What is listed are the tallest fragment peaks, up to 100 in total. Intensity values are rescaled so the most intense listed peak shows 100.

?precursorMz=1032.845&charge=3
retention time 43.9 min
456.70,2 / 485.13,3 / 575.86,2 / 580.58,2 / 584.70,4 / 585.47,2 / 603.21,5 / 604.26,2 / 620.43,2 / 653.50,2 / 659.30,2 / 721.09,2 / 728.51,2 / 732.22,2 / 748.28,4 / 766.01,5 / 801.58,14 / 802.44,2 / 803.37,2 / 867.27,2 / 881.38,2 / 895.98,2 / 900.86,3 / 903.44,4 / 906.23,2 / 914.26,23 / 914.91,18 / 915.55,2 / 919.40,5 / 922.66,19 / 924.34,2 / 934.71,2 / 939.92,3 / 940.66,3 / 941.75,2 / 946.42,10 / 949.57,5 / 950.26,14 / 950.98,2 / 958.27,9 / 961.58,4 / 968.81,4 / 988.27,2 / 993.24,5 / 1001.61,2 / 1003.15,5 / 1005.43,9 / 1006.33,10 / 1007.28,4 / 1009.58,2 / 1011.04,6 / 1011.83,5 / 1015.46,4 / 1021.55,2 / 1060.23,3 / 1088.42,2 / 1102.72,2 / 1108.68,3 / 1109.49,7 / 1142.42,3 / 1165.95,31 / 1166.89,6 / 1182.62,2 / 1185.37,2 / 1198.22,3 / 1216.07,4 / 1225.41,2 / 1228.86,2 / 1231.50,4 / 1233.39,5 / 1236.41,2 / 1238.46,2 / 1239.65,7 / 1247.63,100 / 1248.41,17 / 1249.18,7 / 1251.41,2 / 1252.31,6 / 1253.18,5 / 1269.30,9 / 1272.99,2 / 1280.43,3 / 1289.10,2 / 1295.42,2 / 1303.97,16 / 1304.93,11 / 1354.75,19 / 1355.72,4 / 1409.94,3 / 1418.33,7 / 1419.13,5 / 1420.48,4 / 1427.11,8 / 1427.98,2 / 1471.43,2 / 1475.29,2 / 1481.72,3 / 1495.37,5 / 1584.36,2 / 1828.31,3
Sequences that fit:
- FLQTLYNM(ox)GNAPEPNMTLMWNEKLPK (weak, 55%)
- FLQTLYNMGNAPEPNM(ox)TLMWNEKLPK (very weak, 35%)
- FLQTLYNMGNAPEPNMTLM(ox)WNEKLPK (very weak, 5%)
Protein match: Formate acetyltransferase (C8U37_10680, A0A2T5IM95); Organism: Trichococcus patagoniensis; Measured neutral mass: 3095.513 Da
Fragment assignments under the best match: y4 485.13; b5 603.21; b5 13C 604.26; y13^2 801.58; y15^2 914.91; b16^2 919.40; y24^3 946.42; y16^2 950.26; y20^2 1165.95; y21^2 1247.63; b11-H2O 1251.41; b11 1269.30; y22^2 1303.97; y23^2 1354.75; b24^2 1427.11; b13 1495.37

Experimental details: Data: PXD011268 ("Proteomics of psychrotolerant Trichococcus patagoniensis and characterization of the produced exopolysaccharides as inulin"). Taxonomy: Trichococcus patagoniensis. The sample: strain: DSM 18806T; material: cells; treatment: growth at 30 °C; extract: French press lysate, in-gel tryptic digest; fraction: gel slice a. Digestion was done with trypsin. Acquisition: CID on LTQ Orbitrap. MS2 resolution: low (0.5 m/z tolerance).